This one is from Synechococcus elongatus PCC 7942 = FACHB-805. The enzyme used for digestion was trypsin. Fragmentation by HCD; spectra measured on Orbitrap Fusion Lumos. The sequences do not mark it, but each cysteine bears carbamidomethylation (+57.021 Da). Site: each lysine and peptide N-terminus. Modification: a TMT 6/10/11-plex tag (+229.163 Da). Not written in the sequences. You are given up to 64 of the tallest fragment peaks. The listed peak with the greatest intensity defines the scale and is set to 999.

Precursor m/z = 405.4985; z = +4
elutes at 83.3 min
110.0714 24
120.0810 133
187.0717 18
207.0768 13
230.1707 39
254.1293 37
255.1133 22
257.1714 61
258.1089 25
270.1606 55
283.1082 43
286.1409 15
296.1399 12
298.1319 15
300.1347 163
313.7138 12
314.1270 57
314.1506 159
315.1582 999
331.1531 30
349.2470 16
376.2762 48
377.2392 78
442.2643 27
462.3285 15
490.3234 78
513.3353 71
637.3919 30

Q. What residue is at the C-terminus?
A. K, that is, lysine.

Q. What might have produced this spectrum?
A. FLFVADAIHK [very strong, 99%]

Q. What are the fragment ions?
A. imm(H) at 110.0714, imm(F) at 120.0810, tag ion at 230.1707, y2^2 at 257.1714, int ADA at 258.1089, int VAD at 286.1409, y3^2 at 313.7138, a1 at 349.2470, y1 at 376.2762, b1 at 377.2392, y6^2 at 442.2643, a2 at 462.3285, b2 at 490.3234, y2 at 513.3353, b3 at 637.3919

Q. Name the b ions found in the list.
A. b1, b2 and b3.

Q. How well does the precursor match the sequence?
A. Using the theoretical m/z of 405.4985, one obtains an error of 0.0 ppm.

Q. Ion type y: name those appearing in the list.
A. y1, y2, y3 and y6.